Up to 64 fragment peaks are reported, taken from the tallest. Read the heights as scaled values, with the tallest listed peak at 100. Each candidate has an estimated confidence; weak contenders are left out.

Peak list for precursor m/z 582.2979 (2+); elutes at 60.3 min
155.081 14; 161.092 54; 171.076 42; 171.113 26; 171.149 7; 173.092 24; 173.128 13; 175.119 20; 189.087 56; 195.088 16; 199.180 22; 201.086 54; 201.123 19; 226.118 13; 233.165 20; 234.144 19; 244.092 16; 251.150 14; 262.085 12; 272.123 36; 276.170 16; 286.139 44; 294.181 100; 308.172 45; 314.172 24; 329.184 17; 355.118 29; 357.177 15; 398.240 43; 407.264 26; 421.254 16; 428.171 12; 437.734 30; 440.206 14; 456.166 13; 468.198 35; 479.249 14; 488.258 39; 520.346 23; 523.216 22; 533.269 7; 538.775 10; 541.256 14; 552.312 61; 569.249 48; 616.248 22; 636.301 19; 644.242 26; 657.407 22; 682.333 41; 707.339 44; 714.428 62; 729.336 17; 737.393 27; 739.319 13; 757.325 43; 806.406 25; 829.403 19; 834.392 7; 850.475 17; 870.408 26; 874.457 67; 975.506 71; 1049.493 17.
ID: STTC(cam)GHLIFK 0.99
Mods: carbamidomethylation on C4
Calculated mass: 1162.5805 Da
Mass error: +0.7 ppm
Share of listed intensity explained: 55%
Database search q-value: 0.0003
Measured neutral mass: 1162.581 Da
Labelled peaks: y(2) = 294.181, y(8) = 975.506, y(7) = 874.457, y(6) = 714.428, b(2) = 189.087, a(2) = 161.092, internal GHL = 308.172, b(7) = 757.325, b(2)-H2O = 171.076, y(8)²⁺ = 488.258, b(3)-H2O = 272.123, internal C(cam)GHL = 468.198, y(7)²⁺ = 437.734, internal C(cam)GH = 355.118, y(3) = 407.264, b(8) = 870.408, b(6) = 644.242, y(4) = 520.346, a(6) = 616.248, y(5) = 657.407, a(7) = 729.336, internal GHLI = 421.254, y(2)-H2O = 276.170, internal GH = 195.088, internal HL = 251.150, y(8)-H2O²⁺ = 479.249, b(7)-H2O = 739.319, internal TC(cam)GH = 456.166, internal TC(cam) = 262.085, y(9)²⁺ = 538.775
Likely co-fragmented peptide: AELIANPGPPGK, charge 2, m/z 582.33; its peaks: b(2) = 201.086, b(3) = 314.172, y(4) = 398.240, y(6) = 552.312, y(8) = 737.393, y(9) = 850.475

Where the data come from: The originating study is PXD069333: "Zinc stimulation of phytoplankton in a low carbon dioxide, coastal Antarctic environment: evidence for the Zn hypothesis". Sample details: organism: marine phytoplankton community (marine metagenome); material: seawater particulate biomass on GFF filter; setting: coastal Antarctic surface ocean, shipboard incubation; treatment: unamended control. Digestion protease: trypsin. MS/MS acquired on Orbitrap Fusion.